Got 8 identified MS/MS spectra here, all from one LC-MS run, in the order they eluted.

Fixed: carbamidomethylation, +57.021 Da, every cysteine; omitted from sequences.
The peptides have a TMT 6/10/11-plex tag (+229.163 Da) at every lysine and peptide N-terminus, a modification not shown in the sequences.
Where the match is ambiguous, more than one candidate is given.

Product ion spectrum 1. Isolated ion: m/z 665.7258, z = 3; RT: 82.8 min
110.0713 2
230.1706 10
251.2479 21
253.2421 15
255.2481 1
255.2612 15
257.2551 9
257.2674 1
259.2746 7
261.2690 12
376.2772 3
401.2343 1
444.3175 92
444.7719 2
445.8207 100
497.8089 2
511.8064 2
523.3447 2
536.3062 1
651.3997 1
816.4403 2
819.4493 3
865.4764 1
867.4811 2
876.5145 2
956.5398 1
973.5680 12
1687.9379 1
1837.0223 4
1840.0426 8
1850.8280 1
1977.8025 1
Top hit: GNYTKPPQQFK, probability 0.90
Ions assigned: intact tag at 230.1706 | y1 at 376.2772 | b2 at 401.2343 | b5^2+ at 511.8064 | y2 at 523.3447 | a3 at 536.3062 | y3 at 651.3997 | y5 at 876.5145 | y6-NH3 at 956.5398 | y6 at 973.5680

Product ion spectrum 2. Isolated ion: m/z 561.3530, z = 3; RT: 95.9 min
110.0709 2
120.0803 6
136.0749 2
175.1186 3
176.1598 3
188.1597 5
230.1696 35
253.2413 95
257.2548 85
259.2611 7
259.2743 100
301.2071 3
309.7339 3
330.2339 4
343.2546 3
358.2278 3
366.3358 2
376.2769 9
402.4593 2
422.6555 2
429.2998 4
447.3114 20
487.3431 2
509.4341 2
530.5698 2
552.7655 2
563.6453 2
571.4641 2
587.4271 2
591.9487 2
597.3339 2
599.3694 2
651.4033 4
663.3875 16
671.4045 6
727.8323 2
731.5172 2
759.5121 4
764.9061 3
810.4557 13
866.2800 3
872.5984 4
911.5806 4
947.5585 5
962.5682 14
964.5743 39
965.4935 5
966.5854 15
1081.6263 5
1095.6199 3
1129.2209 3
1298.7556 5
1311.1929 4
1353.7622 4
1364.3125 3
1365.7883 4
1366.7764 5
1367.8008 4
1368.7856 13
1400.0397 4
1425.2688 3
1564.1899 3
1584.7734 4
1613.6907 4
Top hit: KATIFTDAK, probability 0.90
Ions assigned: imm F at 120.0803 | intact tag at 230.1696 | y1 at 376.2769 | y2-H2O at 429.2998 | y2 at 447.3114 | b1 at 587.4271 | y4 at 663.3875 | a3 at 731.5172 | b3 at 759.5121 | y5 at 810.4557 | b4 at 872.5984 | y8 at 1095.6199

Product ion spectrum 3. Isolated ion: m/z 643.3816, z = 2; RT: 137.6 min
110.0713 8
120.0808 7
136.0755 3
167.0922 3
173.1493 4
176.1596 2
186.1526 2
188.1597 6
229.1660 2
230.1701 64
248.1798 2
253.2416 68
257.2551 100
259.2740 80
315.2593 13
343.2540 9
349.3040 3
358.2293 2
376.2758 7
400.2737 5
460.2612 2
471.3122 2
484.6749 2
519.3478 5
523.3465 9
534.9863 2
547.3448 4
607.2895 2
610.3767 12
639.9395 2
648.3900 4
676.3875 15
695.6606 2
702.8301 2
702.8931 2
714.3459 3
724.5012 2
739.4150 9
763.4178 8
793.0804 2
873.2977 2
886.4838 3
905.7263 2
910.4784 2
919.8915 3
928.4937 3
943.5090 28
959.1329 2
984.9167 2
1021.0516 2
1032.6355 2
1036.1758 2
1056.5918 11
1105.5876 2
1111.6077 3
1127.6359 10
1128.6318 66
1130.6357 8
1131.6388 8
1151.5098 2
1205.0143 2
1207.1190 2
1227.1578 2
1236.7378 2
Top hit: IGFESFK, probability 0.99
Ions assigned: imm F at 120.0808 | intact tag at 230.1701 | a1 at 315.2593 | b1 at 343.2540 | y1 at 376.2758 | b2 at 400.2737 | a3 at 519.3478 | y2 at 523.3465 | b3 at 547.3448 | y3 at 610.3767 | a4 at 648.3900 | b4 at 676.3875 | y4 at 739.4150 | b5 at 763.4178 | y5 at 886.4838 | b6 at 910.4784 | y6 at 943.5090

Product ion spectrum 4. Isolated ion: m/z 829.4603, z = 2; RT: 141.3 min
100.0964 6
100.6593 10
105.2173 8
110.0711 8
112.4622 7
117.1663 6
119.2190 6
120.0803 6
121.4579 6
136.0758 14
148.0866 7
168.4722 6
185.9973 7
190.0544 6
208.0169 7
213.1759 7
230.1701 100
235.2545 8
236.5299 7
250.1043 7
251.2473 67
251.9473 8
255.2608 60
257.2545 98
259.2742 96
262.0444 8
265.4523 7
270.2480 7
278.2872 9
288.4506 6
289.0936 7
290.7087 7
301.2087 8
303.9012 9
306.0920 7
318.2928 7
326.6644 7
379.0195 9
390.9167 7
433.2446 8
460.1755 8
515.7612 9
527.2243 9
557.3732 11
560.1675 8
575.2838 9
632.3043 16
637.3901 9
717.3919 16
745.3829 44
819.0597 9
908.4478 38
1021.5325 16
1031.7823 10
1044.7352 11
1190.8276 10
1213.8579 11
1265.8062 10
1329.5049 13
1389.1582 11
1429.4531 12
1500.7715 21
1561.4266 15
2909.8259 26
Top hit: ACNGLYIFNK, probability 0.99
Ions assigned: imm F at 120.0803 | imm Y at 136.0758 | intact tag at 230.1701 | b1 at 301.2087 | a2 at 433.2446 | b3 at 575.2838 | b4 at 632.3043 | y3 at 637.3901 | a5 at 717.3919 | b5 at 745.3829 | b6 at 908.4478 | b7 at 1021.5325

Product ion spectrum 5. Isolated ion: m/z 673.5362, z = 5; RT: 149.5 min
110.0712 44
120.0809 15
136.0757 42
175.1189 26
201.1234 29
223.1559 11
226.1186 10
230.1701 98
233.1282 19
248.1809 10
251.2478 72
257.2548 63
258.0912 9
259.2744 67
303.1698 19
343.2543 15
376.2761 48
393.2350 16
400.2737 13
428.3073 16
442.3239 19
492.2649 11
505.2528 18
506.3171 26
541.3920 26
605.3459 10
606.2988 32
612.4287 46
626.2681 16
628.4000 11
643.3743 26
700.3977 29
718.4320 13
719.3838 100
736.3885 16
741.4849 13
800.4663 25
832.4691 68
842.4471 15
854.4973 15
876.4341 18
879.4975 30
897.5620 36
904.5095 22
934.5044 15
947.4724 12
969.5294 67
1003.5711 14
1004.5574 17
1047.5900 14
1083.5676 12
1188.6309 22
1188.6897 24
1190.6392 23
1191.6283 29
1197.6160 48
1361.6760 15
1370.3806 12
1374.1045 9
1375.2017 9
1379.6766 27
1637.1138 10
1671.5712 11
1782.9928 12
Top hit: YLHGPHICGDALDIDPYNNHILTGSWR, probability 0.99
Ions assigned: imm H at 110.0712 | imm Y at 136.0757 | y1 at 175.1189 | intact tag at 230.1701 | b1 at 393.2350 | y4 at 505.2528 | b2 at 506.3171 | y5 at 606.2988 | int(PYNNH) at 626.2681 | b3 at 643.3743 | b4 at 700.3977 | y6 at 719.3838 | y7 at 832.4691 | b6 at 934.5044 | y8 at 969.5294 | b7 at 1047.5900 | y9 at 1083.5676 | y10 at 1197.6160 | b10-H2O at 1361.6760 | b10 at 1379.6766
Probably co-isolated: LVWLNDK (2+, m/z 673.42): y1 at 376.2761 | b2 at 442.3239 | y3 at 605.3459 | b3 at 628.4000 | y4 at 718.4320 | b4 at 741.4849 | y5 at 904.5095 | y6 at 1003.5711

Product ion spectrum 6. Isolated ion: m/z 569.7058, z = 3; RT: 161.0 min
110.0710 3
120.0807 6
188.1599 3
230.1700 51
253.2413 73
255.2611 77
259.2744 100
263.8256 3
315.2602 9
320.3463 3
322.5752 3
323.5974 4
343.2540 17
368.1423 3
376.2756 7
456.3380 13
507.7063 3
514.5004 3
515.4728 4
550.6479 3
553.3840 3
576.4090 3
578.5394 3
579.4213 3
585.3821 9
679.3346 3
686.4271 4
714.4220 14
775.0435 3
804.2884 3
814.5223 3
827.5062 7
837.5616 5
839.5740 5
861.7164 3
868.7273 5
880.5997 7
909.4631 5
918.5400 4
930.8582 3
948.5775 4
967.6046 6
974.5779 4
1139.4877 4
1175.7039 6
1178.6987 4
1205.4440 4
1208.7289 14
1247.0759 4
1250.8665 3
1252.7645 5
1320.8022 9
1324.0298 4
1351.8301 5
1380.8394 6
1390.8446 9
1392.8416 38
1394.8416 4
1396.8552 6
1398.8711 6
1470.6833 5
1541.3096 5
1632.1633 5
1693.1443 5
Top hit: LLEEIFKK, probability 0.90
Ions assigned: imm F at 120.0807 | intact tag at 230.1700 | a1 at 315.2602 | b1 at 343.2540 | y1 at 376.2756 | b2 at 456.3380 | b3 at 585.3821 | a4 at 686.4271 | b4 at 714.4220 | b5 at 827.5062 | y3 at 880.5997 | b6 at 974.5779

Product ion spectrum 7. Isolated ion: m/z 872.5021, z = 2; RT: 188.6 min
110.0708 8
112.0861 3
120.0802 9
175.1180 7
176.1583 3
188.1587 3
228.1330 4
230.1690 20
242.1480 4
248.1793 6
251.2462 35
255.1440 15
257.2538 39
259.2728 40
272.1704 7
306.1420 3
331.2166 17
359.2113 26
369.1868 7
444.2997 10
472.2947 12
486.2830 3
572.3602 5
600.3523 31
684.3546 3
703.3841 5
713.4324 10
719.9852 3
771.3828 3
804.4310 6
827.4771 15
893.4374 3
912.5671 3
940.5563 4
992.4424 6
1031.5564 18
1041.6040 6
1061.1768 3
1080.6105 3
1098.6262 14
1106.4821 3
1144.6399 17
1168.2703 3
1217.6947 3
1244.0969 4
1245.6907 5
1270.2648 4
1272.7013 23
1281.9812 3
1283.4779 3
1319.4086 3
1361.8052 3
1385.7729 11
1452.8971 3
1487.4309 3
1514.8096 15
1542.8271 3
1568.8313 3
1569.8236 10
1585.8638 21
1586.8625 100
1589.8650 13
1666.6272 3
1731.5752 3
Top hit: EIQINLTGFLNPR, probability 0.99
Ions assigned: imm R-NH3 at 112.0861 | imm F at 120.0802 | y1 at 175.1180 | int(IN) at 228.1330 | intact tag at 230.1690 | int(IQ) at 242.1480 | y2-NH3 at 255.1440 | y2 at 272.1704 | int(TGF) at 306.1420 | a1 at 331.2166 | b1 at 359.2113 | y3-NH3 at 369.1868 | a2 at 444.2997 | b2 at 472.2947 | a3 at 572.3602 | b3 at 600.3523 | y6 at 703.3841 | b4 at 713.4324 | y7 at 804.4310 | b5 at 827.4771 | a6 at 912.5671 | b6 at 940.5563 | y9 at 1031.5564 | b7 at 1041.6040 | b8-H2O at 1080.6105 | b8 at 1098.6262 | y10 at 1144.6399 | a9 at 1217.6947 | b9 at 1245.6907 | y11 at 1272.7013 | y12 at 1385.7729

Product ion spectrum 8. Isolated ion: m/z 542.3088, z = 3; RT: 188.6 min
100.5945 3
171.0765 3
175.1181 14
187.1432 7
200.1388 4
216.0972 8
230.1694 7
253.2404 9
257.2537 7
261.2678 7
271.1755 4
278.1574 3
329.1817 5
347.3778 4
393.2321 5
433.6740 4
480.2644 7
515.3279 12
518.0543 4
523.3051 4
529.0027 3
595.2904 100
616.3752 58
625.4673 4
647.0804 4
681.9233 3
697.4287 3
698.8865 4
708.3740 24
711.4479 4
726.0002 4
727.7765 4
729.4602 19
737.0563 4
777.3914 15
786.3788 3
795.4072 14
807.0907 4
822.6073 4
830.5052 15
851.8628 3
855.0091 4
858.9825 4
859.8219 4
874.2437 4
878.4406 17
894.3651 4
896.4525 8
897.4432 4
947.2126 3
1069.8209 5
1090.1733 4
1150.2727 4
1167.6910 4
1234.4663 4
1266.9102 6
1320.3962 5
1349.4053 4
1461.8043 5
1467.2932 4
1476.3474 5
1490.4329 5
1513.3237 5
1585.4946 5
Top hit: YSDLSTLTNLLR, probability 0.99
Ions assigned: y1 at 175.1181 | int(TN) at 216.0972 | intact tag at 230.1694 | y2-NH3 at 271.1755 | int(LTN) at 329.1817 | b1 at 393.2321 | b2 at 480.2644 | y4 at 515.3279 | b3 at 595.2904 | y5 at 616.3752 | b4 at 708.3740 | y6-H2O at 711.4479 | y6 at 729.4602 | b5-H2O at 777.3914 | b5 at 795.4072 | y7 at 830.5052 | b6-H2O at 878.4406 | b6 at 896.4525

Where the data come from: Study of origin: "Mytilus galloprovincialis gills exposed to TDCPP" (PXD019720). Species sampled: Mytilus galloprovincialis. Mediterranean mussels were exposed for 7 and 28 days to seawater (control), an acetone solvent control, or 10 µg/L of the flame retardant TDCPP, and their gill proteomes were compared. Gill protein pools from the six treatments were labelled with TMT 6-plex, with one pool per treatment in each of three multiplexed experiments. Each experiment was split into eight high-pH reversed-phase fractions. The sample: run type: fraction series; material: gills; mixed conditions: control, solvent control (acetone) and TDCPP 10 µg/L at 7 and 28 days; extract: high pH reversed-phase peptide fraction; fraction: fraction 7. Protease for the digest: trypsin. Recorded on LTQ Orbitrap Elite.